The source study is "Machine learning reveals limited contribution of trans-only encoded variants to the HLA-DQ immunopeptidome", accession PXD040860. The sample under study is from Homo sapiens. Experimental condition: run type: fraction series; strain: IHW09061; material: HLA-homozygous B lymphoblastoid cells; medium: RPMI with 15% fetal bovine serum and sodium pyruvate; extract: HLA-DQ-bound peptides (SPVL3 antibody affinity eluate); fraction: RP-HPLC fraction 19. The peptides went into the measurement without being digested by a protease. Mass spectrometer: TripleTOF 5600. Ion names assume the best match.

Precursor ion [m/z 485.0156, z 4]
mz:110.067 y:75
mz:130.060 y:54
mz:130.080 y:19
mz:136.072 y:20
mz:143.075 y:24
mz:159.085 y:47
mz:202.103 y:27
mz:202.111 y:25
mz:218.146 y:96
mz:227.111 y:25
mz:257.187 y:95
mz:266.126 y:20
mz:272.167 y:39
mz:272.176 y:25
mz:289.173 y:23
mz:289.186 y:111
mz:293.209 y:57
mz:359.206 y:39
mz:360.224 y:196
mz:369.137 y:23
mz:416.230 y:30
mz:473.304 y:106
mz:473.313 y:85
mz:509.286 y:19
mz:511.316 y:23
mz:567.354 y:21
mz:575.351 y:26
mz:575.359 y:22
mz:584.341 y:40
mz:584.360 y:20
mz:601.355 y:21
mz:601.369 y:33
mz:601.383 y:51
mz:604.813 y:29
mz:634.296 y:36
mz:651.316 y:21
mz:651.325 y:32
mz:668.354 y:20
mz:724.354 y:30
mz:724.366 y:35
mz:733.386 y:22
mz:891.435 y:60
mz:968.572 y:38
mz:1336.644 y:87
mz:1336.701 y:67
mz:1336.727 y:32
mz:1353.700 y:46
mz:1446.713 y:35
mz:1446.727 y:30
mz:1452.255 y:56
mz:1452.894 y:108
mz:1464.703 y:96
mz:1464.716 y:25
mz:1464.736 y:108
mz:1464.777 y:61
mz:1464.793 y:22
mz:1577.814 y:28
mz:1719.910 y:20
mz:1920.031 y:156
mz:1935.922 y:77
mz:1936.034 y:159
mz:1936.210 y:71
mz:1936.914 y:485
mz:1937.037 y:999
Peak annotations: 218.146 is y2+ | 289.186 is y3+ | 360.224 is y4+ | 473.304 is y5+ | 601.369 is y6+ | 651.325 is b5+ | 1336.644 is b10+ | 1464.716 is b11+ | 1577.814 is b12+ | 1719.910 is b14+ | 272.167 is y3-NH3+ | 584.341 is y6-NH3+ | 634.296 is b5-NH3+ | 1446.713 is b11-H2O+ | 724.354 is b11-NH3++ | 1937.037 is parent+
Likeliest peptide: KEQHQKLWEEQLAAAK
Posterior probability: 0.90
Modifications: none
Elemental formula: C86H137N25O26
Theoretical neutral mass: 1936.0167 Da
Cleavages seen: 6 of 15
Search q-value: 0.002
Organism: Homo sapiens
Neutral mass: 1936.033 Da